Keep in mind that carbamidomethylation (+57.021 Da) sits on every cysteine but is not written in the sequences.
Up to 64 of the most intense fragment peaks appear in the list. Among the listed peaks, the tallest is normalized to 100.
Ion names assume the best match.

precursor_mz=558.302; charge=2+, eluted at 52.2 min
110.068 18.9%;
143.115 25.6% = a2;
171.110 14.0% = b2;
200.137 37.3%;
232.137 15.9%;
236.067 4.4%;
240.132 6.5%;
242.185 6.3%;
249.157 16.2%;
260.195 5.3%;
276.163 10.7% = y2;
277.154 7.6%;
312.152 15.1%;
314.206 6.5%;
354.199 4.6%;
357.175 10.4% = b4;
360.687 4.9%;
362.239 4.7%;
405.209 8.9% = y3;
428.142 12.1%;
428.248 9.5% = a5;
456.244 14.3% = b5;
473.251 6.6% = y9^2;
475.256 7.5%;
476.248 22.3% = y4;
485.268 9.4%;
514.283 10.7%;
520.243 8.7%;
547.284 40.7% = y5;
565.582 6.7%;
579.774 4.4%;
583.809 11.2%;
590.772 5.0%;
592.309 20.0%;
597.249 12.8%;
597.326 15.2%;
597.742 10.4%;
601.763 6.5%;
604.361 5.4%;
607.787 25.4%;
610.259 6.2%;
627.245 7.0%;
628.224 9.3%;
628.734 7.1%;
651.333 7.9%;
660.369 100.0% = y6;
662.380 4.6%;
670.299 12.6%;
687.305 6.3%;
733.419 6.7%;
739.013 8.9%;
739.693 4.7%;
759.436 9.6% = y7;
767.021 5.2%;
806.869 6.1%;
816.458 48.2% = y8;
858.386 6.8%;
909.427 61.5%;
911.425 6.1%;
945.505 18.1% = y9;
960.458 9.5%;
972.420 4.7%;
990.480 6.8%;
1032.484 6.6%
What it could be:
1) GLEGVLAAETR (90%)
PTMs: none; Cleavages seen: 8 of 10; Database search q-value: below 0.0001; Neutral mass: 1114.589 Da; Stretches of unproven order: G1-L2, T10-R11

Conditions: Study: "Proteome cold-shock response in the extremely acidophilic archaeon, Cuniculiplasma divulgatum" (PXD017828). Sampled organism(s): Cuniculiplasma divulgatum. The sample was digested using trypsin.